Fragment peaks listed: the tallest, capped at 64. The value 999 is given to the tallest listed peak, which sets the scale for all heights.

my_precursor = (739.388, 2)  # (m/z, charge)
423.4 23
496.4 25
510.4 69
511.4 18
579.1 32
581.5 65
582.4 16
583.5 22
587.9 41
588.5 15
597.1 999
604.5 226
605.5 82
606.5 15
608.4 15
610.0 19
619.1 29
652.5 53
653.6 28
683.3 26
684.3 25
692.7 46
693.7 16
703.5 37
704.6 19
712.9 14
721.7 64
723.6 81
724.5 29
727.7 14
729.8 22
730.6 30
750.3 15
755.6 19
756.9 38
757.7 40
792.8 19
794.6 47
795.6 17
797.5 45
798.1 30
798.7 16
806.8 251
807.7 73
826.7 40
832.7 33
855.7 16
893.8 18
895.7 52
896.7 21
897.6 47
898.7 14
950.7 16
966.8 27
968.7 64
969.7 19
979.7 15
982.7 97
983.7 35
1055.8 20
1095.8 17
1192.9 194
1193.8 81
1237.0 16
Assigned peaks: 423.4: y3; 510.4: y4; 581.5: y5; 652.5: y6; 723.6: y7; 794.6: y8; 895.7: y9; 982.7: y10; 1192.9: y12; 597.1: y12++; 496.4: b5; 583.5: b6; 755.6: b8; 826.7: b9; 897.6: b10; 968.7: b11; 730.6: precursor-H2O++; 511.4: y4 isotope; 582.4: y5 isotope; 724.5: y7 isotope; 795.6: y8 isotope; 896.7: y9 isotope; 898.7: b10 isotope; 969.7: b11 isotope; 983.7: y10 isotope; 1193.8: y12 isotope
Assignment: N[Deamidated]GIPLSTAAAASFTR 98%
Formula: C64H104N18O22 | Backbone bonds with an ion: 9 of 14 | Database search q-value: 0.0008 | Protein match: Proteasome subunit beta (SELMODRAFT_165201, D8QT24) | Residues: 71-85 | Neutral mass: 1476.761 Da | Residues whose order the peaks leave open: N1-I3, P4-L5, F13-R15

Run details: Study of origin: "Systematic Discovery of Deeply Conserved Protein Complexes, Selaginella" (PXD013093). Sampled organism(s): Selaginella moellendorffii. Conditions of this sample: run type: fraction series; material: green tissue; extract: native protein extract, size exclusion chromatography; fraction: SEC fraction 12. Protein digestion was performed with trypsin. For these measurements the instrument was Orbitrap Fusion Lumos. Low-resolution MS/MS; allow 0.5 m/z on fragment masses.